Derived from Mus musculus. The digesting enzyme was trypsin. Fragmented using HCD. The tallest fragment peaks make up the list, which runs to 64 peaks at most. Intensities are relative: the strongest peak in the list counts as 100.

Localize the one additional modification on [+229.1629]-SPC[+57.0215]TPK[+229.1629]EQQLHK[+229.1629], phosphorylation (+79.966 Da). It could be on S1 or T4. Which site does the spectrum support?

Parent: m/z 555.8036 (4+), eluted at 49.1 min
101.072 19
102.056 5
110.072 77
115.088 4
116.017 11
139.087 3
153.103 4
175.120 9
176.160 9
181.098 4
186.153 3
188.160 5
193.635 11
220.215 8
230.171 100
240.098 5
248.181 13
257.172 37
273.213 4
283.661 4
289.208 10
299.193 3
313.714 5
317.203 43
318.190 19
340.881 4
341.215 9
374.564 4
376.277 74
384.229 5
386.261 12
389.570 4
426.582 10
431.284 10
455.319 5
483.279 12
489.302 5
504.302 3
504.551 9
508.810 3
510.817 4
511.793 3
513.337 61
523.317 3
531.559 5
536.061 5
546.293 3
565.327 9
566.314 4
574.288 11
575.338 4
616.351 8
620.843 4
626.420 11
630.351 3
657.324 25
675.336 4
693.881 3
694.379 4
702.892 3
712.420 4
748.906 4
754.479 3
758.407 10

Fits T4, not S1: b1 at 317.203 and b3 at 574.288. Modification site T4, peptide [+229.1629]-SPC[+57.0215]T[+79.9663]PK[+229.1629]EQQLHK[+229.1629].

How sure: 0.99
Assignments: y1 at 376.277; y2 at 513.337; y2++ at 257.172; y3 at 626.420; y3++ at 313.714; y4 at 754.479; y8+++ at 489.302; b1 at 317.203; b3 at 574.288; b4-H3PO4 at 657.324; b7-H3PO4++ at 620.843; b9-H3PO4++ at 748.906; a1 at 289.208; a2 at 386.261; a3 at 546.293; PK[+229.1629] internal at 455.319; PK[+229.1629]EQ internal at 712.420; immonium Q at 101.072; immonium E at 102.056; immonium H at 110.072; whole tag at 230.171